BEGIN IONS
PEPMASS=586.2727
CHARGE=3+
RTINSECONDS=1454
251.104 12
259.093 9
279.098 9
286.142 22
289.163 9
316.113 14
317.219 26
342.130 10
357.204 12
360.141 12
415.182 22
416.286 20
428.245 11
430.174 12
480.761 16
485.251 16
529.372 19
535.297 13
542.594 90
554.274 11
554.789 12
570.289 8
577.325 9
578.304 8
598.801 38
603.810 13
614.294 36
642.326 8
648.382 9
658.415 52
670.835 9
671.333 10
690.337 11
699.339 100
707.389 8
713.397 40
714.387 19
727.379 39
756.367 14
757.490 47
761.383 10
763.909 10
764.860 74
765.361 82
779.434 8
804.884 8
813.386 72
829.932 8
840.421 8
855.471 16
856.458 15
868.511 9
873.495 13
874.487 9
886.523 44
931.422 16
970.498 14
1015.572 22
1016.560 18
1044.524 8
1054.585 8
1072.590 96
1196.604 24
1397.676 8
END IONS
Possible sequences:
1) MPMGGSPEDKLEYFR, 99%
Error: +0.1 ppm
Protein: Uncharacterized protein (MXAN_1142, Q1DD71)
Protein positions: 111-125
Measured neutral mass: 1755.796 Da
Peak identities:
mz,ion
342.130,b3-H2O
360.141,b3
428.245,y6 2+
430.174,int(PMGGS)
485.251,y3
542.594,y14 3+
598.801,y9 2+
614.294,y4
642.326,y10 2+
670.835,y11 2+
671.333,y11 2+ isotope
690.337,y12-H2O 2+
699.339,y12 2+
727.379,y5
764.860,y13 2+
765.361,y13 2+ isotope
813.386,y14 2+
855.471,y6
970.498,y7
1196.604,y9
1397.676,y12
Likely interfering peptide: VGEEVEIVGIK (2+, m/z 586.33): b3 286.142, y3 317.219, b4 415.182, y4 416.286, y5 529.372, y6 658.415, y8 886.523, y9 1015.572, y10 1072.590

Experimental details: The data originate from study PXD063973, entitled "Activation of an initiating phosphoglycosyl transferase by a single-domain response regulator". The biological source of the sample is Myxococcus xanthus DK 1622. The sample: strain: DK1622 background; material: cells. Digest: trypsin. MS/MS on Orbitrap Exploris 480, fragmentation by HCD.